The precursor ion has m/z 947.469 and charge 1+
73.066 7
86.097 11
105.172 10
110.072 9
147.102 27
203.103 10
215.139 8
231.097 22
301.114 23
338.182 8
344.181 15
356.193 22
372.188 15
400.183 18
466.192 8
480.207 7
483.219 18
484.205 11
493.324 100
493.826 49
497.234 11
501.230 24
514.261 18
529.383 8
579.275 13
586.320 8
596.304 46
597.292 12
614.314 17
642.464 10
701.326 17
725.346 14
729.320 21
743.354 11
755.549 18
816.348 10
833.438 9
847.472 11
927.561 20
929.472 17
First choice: GENVTIESV
Match probability: 99%
PTMs: none
Elemental formula: C39H66N10O17
Calculated mass: 946.4607 Da
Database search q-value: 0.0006
Protein: RNA-binding protein FUS (FUS, P35637)
Position in protein: 293-301
Organism: Homo sapiens
Residues the ladder does not order: G1-N3, S8-V9
Explained peaks:
73.066 7 n/a
86.097 11 immonium L/I
105.172 10 n/a
110.072 9 n/a
147.102 27 n/a
203.103 10 n/a
215.139 8 n/a
231.097 22 n/a
301.114 23 b_3
338.182 8 n/a
344.181 15 internal TIE
356.193 22 n/a
372.188 15 a_4
400.183 18 b_4
466.192 8 n/a
480.207 7 n/a
483.219 18 b_5-18
484.205 11 b_5-17
493.324 100 n/a
493.826 49 n/a
497.234 11 n/a
501.230 24 b_5
514.261 18 n/a
529.383 8 n/a
579.275 13 n/a
586.320 8 a_6
596.304 46 b_6-18
597.292 12 b_6-17
614.314 17 b_6
642.464 10 n/a
701.326 17 n/a
725.346 14 b_7-18
729.320 21 n/a
743.354 11 b_7
755.549 18 n/a
816.348 10 n/a
833.438 9 n/a
847.472 11 n/a
927.561 20 n/a
929.472 17 n/a

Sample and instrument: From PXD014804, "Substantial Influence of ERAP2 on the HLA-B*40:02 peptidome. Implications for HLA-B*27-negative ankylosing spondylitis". The sample material stems from Homo sapiens. Sample details: strain: HMy2.C1R transfected with HLA-B*40:02; material: B lymphoblastoid cells; extract: HLA class I-bound peptides (W6/32 immunoaffinity, acid elution). There was no protease digestion in this experiment. Spectra were acquired by HCD fragmentation; the instrument was Q Exactive.